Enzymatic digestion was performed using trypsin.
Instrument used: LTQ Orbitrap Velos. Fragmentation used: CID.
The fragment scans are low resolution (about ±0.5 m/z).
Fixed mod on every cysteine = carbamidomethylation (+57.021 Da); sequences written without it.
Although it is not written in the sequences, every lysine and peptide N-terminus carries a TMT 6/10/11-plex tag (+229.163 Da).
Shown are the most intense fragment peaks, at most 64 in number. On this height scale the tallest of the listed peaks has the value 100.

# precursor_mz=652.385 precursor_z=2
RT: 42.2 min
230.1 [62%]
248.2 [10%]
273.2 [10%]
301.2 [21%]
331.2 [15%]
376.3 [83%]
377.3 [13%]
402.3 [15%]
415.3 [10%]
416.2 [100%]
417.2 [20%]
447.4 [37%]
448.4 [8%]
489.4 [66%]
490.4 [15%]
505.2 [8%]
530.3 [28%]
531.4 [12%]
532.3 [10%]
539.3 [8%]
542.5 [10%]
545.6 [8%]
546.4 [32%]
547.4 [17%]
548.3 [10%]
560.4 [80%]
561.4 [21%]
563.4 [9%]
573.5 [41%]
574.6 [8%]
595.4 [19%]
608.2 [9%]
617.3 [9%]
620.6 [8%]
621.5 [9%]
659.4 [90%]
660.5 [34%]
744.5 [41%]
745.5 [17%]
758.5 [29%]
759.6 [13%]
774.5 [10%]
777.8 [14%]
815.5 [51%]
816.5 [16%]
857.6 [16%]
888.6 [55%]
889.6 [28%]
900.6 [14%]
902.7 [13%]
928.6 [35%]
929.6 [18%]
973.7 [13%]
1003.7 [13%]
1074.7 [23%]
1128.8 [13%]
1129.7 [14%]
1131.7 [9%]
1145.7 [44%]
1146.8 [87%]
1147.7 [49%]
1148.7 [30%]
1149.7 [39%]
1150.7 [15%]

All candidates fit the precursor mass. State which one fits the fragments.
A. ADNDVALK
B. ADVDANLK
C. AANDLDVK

A, that is, ADNDVALK.

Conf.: 99%
Fragment ions: b2 = 416.2, y4 = 659.4, y1 = 376.3, y3 = 560.4, y2 = 489.4, y6 = 888.6, b6 = 815.5, b5 = 744.5, b7 = 928.6, y4 13C = 660.5, b3 = 530.3, y6 13C = 889.6, b1 = 301.2, y3 13C = 561.4, b2 13C = 417.2, b7 13C = 929.6, b5 13C = 745.5, b6 13C = 816.5, y2 13C = 490.4, y1 13C = 377.3, y7 = 1003.7, b3 13C = 531.4, a1 = 273.2, y5 = 774.5, y3-H2O = 542.5, a4 = 617.3